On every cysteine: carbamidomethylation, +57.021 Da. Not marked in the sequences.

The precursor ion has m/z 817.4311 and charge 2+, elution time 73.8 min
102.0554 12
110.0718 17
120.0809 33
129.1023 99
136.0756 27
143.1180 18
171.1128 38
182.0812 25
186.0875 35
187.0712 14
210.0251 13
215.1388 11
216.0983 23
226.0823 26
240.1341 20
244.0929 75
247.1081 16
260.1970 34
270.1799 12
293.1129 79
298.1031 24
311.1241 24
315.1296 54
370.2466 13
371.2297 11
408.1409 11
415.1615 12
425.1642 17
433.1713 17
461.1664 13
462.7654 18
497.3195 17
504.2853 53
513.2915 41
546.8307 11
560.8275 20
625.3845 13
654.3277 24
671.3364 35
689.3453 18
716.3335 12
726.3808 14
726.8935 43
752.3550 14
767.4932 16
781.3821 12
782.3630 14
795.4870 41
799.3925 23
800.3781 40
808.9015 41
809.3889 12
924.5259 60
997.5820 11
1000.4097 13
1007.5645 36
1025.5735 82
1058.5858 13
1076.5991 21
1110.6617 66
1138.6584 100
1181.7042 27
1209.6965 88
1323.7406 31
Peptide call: VAVARAGGIETIANEY
Assignment confidence: very high, 99%
Modified residues: none | Elemental formula: C71H116N20O24 | Monoisotopic mass: 1632.8471 Da | Neutral mass: 1632.848 Da | Order not fixed by the main ion series: V1-A2, A4-R5, A6-G7, G8-I9
Fragment annotation: 182.08 [y1], 311.12 [y2], 425.16 [y3], 171.11 [b2], 270.18 [b3], 497.32 [b5], 625.38 [b7], 795.49 [b9], 924.53 [b10], 462.77 [b10 2+], 1025.57 [b11], 513.29 [b11 2+], 1138.66 [b12], 1209.70 [b13], 1323.74 [b14], 726.89 [b15 2+], 293.11 [y2-H2O], 408.14 [y3-NH3], 1007.56 [b11-H2O], 504.29 [b11-H2O 2+], 560.83 [b12-H2O 2+], 143.12 [a2], 767.49 [a9], 997.58 [a11], 1110.66 [a12], 1181.70 [a13], 186.09 [int. AN], 215.14 [int. TI], 216.10 [int. NE-CO], 226.08 [int. NE-H2O], 244.09 [int. NE], 315.13 [int. ANE], 102.06 [immonium E], 136.08 [immonium Y]

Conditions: The sample derives from Homo sapiens. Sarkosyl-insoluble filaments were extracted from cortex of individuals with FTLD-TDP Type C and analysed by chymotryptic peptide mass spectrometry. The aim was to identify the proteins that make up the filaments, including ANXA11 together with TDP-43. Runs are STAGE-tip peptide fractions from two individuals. The sample: material: prefrontal cortex, sarkosyl-insoluble filament extract; clinical group: FTLD-TDP type C; extract: sarkosyl-insoluble, chymotrypsin digest; fraction: 3. The protein sample was treated with chymotrypsin for digestion. MS/MS on Q Exactive Plus, fragmentation by HCD.